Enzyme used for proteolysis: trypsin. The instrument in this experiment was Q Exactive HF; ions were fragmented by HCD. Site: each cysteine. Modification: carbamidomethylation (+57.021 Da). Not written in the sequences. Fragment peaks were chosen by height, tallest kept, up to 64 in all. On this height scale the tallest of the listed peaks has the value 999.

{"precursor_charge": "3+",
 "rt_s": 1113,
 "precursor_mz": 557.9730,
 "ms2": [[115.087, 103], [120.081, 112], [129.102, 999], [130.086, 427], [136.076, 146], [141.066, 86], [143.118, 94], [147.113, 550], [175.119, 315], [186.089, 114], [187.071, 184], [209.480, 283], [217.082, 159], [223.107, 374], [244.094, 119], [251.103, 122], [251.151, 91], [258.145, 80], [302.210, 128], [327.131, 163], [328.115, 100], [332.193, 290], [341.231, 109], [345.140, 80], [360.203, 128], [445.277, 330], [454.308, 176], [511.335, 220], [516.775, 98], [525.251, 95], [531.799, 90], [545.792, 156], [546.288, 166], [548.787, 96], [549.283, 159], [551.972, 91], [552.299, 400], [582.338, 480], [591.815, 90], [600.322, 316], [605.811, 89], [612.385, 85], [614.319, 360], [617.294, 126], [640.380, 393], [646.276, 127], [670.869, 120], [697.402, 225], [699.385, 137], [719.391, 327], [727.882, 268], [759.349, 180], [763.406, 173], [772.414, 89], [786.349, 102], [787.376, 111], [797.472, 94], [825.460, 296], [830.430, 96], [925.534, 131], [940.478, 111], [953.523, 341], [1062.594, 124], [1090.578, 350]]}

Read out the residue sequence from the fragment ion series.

In neutral form, the 3+ precursor at m/z 557.9730 has a mass of 1670.897 Da.

The y series goes from the C-terminus, and its starting value is water plus a proton (19.018):
y1 147.113: +128.095 = K
y(n) 332.193: +185.080 = maybe A + N, or G + Q; order not shown
y(n) 445.277: +113.084 = L/I
y(n) 582.338: +137.061 = H
y(n) 719.391: +137.053 = H
Last y ion to MH+: 952.51 = residues left unassigned

b ions read from the N-terminal end; the starting point is a proton (1.007):
b(n) 341.231: +340.224 = residues left unassigned
b(n) 454.308: +113.077 = L/I
b(n) 511.335: +57.027 = G
b(n) 640.380: +129.045 = E
b(n) 697.402: +57.022 = G
b(n) 825.460: +128.058 = Q
b(n) 953.523: +128.063 = Q
b(n) 1090.578: +137.055 = H

So far the sequence reads {340.224}LGEGQQHHL{185.080}K, with masses in place of the unread parts. Each L may be isoleucine.

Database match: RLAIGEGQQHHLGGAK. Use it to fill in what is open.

340.224 = RLA (calculated 340.222)
185.080 = GGA (calculated 185.080)
Total: 1670.896 Da calculated, 1670.897 Da from the precursor.

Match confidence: confident, 99%
Ions assigned: y1-H2O = 129.102; y1-NH3 = 130.086; y1 = 147.113; int. GQ = 186.089; int. GE = 187.071; int. GEG = 244.094; int. HL = 251.151; y3-NH3 = 258.145; y4 = 332.193; b3 = 341.231; y7(2+) = 360.203; y5 = 445.277; b4 = 454.308; b5 = 511.335; y10(2+) = 516.775; b10(2+) = 545.792; parent-H2O(3+) = 551.972; parent-NH3(3+) = 552.299; y6 = 582.338; b11-NH3(2+) = 605.811; a6 = 612.385; b11(2+) = 614.319; b6 = 640.380; b12(2+) = 670.869; b7 = 697.402; b13(2+) = 699.385; y7 = 719.391; b14(2+) = 727.882; b15(2+) = 763.406; b8 = 825.460; y8-NH3 = 830.430; b9 = 953.523; b10 = 1090.578